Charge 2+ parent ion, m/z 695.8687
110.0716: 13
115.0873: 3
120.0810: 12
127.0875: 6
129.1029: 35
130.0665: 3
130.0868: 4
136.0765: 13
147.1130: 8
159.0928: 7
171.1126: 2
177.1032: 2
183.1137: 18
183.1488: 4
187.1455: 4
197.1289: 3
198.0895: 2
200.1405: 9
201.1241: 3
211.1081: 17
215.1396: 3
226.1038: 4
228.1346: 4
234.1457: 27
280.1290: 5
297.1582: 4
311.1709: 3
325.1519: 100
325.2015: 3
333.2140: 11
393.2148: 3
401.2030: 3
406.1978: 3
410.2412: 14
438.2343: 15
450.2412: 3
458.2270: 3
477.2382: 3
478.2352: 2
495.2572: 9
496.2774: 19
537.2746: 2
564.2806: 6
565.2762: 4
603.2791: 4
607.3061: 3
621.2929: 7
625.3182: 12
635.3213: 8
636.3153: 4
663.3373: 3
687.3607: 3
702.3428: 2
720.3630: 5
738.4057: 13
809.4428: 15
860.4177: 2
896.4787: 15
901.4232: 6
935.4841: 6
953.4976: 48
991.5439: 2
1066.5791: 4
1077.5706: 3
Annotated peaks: y1 +K (147.1130), y2 +S (234.1457), y3 +V (333.2140), y4 +Y (496.2774), y5 +E (625.3182), y6 +L (738.4057), y7 +A (809.4428), y8 +S (896.4787), y9 +G (953.4976), y10 +L (1066.5791), b2 +[-17.0265]-QV (211.1081), b3 +N (325.1519), b4 +L (438.2343), b5 +G (495.2572), y1-H2O (129.1029), y1-NH3 (130.0868), y5-H2O (607.3061), y9-H2O (935.4841), b5-NH3 (478.2352), b6-H2O (564.2806), b7-H2O (635.3213), a2 (183.1137), a3 (297.1582), a4 (410.2412), LG internal (171.1126), NL-CO internal (200.1405), NL internal (228.1346), SALE internal (401.2030), LEY internal (406.1978), ALEY internal (477.2382), immonium Y (136.0765)
Top candidate: [-17.0265]-QVNLGSALEYVSK
Certainty: high
Modified residues: cyclisation to pyroglutamate on the N-terminus; Molecular formula: C62H99N15O21; Monoisotopic mass: 1389.7140 Da; Matched intensity: 77%; Bonds covered: 11 of 12; Order not fixed by the main ion series: Q1-V2

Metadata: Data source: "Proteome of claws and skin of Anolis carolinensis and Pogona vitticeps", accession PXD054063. Organisms in this study: Anolis carolinensis and Pogona vitticeps. Protease for the digest: trypsin. Peptides were fragmented with HCD and the spectra were recorded on Orbitrap Exploris 480.